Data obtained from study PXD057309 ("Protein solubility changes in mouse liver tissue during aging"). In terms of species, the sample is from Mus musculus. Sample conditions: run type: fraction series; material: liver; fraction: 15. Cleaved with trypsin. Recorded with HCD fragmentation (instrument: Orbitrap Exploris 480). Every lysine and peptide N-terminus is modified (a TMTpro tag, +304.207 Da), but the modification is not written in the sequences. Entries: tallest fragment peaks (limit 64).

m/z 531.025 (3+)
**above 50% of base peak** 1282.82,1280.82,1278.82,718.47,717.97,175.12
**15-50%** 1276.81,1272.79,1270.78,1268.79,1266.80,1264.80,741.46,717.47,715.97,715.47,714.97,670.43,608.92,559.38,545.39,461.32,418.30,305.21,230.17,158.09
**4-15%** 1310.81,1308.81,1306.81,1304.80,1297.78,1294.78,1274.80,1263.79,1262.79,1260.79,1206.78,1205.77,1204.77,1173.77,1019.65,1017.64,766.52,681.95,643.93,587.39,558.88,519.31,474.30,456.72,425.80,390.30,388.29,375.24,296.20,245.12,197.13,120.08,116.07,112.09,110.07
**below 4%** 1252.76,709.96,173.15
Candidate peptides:
#1 IKAPVVLSR (confidence 99%)
Elemental formula: C61[13C]14H133N15[15N]4O17; Bonds covered: 6 of 8; Protein: Urocanate hydratase (Uroc1, Q8VC12); Taxon: Mus musculus; Order not fixed by the main ion series: P4-V5, L7-S8
Peak identities:
mz,ion
175.12,y1
559.38,b5^2+
670.43,y6
461.32,b3^2+
418.30,b1
608.92,b6^2+
741.46,y7
305.21,tag ion
158.09,y1-NH3
425.80,b2^2+
390.30,a1
112.09,immonium R-NH3
245.12,y2-NH3
375.24,y3
587.39,y8^2+
474.30,y4
1173.77,y8
296.20,internal-PVV